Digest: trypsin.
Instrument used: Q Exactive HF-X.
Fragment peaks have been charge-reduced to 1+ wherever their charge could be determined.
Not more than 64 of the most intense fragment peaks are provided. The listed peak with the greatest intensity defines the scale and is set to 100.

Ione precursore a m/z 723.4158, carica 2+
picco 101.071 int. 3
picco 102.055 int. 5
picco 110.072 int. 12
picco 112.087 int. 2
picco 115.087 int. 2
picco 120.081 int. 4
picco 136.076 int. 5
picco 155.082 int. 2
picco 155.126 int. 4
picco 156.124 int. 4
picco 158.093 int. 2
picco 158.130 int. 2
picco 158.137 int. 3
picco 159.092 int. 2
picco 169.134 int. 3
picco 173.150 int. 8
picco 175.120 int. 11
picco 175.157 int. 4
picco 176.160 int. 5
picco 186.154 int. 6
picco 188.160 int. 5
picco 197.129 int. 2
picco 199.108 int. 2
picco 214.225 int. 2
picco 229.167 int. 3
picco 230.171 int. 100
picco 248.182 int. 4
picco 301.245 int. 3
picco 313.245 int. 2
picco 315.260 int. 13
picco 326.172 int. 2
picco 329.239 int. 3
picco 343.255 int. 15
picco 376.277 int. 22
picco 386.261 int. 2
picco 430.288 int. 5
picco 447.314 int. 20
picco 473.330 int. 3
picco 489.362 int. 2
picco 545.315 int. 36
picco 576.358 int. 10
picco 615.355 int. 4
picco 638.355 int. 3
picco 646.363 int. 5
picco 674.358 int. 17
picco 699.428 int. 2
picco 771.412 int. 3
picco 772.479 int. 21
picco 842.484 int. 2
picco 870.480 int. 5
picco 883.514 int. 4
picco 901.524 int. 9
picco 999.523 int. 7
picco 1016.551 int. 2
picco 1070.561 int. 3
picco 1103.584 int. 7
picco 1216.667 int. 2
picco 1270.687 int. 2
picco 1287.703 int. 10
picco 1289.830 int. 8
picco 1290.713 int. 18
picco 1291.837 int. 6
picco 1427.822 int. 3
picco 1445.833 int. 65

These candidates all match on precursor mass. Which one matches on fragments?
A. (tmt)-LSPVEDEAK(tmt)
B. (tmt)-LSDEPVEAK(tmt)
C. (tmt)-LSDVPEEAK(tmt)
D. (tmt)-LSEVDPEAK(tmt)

The answer is (tmt)-LSDEPVEAK(tmt), option B. Ion matches (b and y): 10 for A, 15 for B, 12 for C and 10 for D.

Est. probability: 99%
Fragment matches:
  102.055 imm(E)
  230.171 cleaved tag
  315.260 a_1
  326.172 internal-EPV
  343.255 b_1
  376.277 y_1
  430.288 b_2
  447.314 y_2
  545.315 b_3
  576.358 y_3
  646.363 a_4
  674.358 b_4
  771.412 b_5
  772.479 y_5
  842.484 a_6
  870.480 b_6
  883.514 y_6-H2O
  901.524 y_6
  999.523 b_7
  1016.551 y_7
  1070.561 b_8
  1103.584 y_8
  1445.833 precursor